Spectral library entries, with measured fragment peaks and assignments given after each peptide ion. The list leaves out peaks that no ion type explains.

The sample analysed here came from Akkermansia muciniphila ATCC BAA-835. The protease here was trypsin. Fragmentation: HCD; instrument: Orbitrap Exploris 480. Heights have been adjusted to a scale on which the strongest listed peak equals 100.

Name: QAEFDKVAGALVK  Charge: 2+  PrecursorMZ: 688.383
120.081:10 <immonium F> / 129.102:26 <y1-H2O> / 130.086:12 <y1-NH3> / 147.113:29 <y1> / 172.108:12 <a2> / 182.093:6 <b2-H2O>
200.103:14 <b2> / 246.181:22 <y2> / 329.146:13 <b3> / 359.265:6 <y3> / 487.322:11 <y5> / 558.363:20 <y6>
573.231:7 <b5-H2O> / 588.835:7 <y11 2+> / 657.430:16 <y7> / 679.378:51 <precursor-H2O 2+> / 679.874:100 <precursor-NH3 2+> / 785.525:15 <y8>
801.384:8 <b7-NH3> / 900.554:15 <y9> / 1000.475:10 <b10-NH3> / 1017.499:6 <b10> / 1047.622:13 <y10> / 1113.567:10 <b11-NH3>
1130.580:7 <b11> / 1176.658:14 <y11>
Confidence: secure

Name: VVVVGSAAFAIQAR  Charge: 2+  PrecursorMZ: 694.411
171.150:34 <a2> / 199.144:91 <b2> / 298.214:54 <b3> / 558.333:32 <y5> / 776.442:27 <y7> / 934.512:54 <y9>
991.535:100 <y10> / 1090.605:74 <y11>
Confidence: probable